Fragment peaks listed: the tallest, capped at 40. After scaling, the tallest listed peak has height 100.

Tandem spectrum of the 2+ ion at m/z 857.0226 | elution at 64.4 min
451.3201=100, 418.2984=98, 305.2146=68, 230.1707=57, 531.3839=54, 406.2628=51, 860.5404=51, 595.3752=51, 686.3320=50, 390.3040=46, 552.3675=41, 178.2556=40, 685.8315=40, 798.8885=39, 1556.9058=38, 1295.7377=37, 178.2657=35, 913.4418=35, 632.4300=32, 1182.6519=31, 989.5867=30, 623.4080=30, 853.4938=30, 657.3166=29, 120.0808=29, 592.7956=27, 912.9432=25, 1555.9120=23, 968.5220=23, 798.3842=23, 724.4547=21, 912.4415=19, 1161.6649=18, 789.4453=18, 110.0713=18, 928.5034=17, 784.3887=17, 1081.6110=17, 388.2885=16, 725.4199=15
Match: [+304.2071]-IITLDETATK[+304.2071] (prob. 99%)
Mods: a TMTpro tag on the N-terminus and a TMTpro tag on K10 | Backbone bonds with an ion: 9 of 9 | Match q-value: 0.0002 | From protein: Spectrin alpha chain, erythrocytic 1 (Spta1, P08032)
Interpreted peaks: cleaved tag at 305.21, a1 at 390.30, b1 at 418.30, y1 at 451.32, b2 at 531.38, y2 at 552.37, y3 at 623.41, b3 at 632.43, y4 at 724.45, y5 at 853.49, b5 at 860.54, y6 at 968.52, b6 at 989.59, y7 at 1081.61, b8 at 1161.66, y8 at 1182.65, y9 at 1295.74

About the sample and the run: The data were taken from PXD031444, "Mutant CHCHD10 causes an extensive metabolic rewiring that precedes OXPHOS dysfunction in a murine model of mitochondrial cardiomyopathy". Origin (species): Mus musculus. Sample details: material: heart. Enzyme: trypsin. Which instrument and fragmentation? Orbitrap Fusion Lumos and HCD.